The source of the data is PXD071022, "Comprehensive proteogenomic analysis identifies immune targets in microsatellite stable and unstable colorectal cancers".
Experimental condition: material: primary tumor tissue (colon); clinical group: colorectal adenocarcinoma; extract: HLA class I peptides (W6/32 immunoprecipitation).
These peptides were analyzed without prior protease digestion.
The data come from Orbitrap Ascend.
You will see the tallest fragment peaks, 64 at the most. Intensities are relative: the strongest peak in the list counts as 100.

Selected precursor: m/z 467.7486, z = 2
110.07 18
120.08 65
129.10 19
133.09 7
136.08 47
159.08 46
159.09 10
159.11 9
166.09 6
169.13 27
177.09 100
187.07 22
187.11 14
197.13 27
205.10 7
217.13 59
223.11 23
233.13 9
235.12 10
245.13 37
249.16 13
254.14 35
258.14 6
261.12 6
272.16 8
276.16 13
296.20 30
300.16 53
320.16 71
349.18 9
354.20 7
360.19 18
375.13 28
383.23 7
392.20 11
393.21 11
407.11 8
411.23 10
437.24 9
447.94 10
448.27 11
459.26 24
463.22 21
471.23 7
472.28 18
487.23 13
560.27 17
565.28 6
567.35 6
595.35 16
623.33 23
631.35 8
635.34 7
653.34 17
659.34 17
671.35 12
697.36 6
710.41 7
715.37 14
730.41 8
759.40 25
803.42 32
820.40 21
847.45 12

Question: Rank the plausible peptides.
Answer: DALYPVVSA
ID confidence: 99%
Close rivals: none

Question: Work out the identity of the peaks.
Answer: 136.08 Imm-Y | 159.08 a2 | 177.09 y2 | 187.07 b2 | 258.14 y3-H2O | 272.16 a3 | 276.16 y3 | 296.20 internal PVV | 300.16 b3 | 360.19 internal YPV | 383.23 internal PVVS | 459.26 internal YPVV | 463.22 b4 | 472.28 y5 | 560.27 b5 | 631.35 a6 | 635.34 y6 | 659.34 b6 | 730.41 y7-H2O

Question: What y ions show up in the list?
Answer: y2, y3, y5 and y6.